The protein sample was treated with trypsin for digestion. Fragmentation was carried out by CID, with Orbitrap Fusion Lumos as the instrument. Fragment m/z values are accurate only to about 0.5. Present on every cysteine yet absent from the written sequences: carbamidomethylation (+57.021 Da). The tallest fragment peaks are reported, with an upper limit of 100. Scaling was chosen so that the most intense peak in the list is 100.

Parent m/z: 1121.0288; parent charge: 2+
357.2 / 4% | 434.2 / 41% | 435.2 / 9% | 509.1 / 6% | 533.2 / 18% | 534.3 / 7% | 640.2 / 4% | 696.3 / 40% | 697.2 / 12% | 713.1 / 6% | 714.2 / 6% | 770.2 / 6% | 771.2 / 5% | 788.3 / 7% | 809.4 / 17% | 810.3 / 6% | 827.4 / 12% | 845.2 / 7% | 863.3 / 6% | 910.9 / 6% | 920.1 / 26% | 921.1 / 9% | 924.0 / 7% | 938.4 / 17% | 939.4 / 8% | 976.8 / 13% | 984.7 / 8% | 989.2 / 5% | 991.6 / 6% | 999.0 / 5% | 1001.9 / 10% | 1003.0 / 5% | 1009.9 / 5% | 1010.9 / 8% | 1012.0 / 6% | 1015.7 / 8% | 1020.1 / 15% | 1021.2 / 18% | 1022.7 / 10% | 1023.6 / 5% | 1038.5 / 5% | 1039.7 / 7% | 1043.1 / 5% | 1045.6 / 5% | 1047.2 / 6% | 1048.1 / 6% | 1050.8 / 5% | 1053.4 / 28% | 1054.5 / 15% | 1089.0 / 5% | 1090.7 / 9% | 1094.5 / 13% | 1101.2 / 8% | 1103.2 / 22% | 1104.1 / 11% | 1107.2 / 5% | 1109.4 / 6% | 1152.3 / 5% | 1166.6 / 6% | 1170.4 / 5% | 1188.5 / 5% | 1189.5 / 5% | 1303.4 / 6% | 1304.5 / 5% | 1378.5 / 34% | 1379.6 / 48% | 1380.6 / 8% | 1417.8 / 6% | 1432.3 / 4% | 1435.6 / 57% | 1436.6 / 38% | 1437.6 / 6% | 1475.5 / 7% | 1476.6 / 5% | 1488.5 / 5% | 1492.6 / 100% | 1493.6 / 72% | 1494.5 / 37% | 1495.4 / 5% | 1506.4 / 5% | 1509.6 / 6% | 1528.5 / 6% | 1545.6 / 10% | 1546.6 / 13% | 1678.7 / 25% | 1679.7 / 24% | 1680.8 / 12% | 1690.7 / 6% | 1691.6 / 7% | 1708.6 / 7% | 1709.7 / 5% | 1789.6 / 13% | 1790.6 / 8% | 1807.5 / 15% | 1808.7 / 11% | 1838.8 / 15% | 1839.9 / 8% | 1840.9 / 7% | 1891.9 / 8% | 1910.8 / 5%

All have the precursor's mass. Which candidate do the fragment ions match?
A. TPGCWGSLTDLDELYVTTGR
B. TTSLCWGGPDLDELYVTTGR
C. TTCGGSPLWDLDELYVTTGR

Which one? B, TTSLCWGGPDLDELYVTTGR. Per candidate, the matched b and y ions number 14 for A, 22 for B and 14 for C.

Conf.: near certain
Fragment annotation: y4 434.2 | y4 isotope 435.2 | y5 533.2 | y5 isotope 534.3 | y6 696.3 | y6 isotope 697.2 | b7-H2O 788.3 | y7 809.4 | y7 isotope 810.3 | b8-H2O 845.2 | b8 863.3 | y16^2+ 920.1 | y8 938.4 | y8 isotope 939.4 | y18-H2O^2+ 1010.9 | y18^2+ 1020.1 | y9 1053.4 | y9 isotope 1054.5 | y10 1166.6 | b11-H2O 1170.4 | b11 1188.5 | b11 isotope 1189.5 | b12 1303.4 | b12 isotope 1304.5 | y12 1378.5 | y13 1435.6 | y13 isotope 1436.6 | y14 1492.6 | y14 isotope 1493.6 | b14 1545.6 | y15 1678.7 | y15 isotope 1679.7 | b15-H2O 1690.7 | b15-H2O isotope 1691.6 | b15 1708.6 | b15 isotope 1709.7 | y16 1838.8 | y16 isotope 1839.9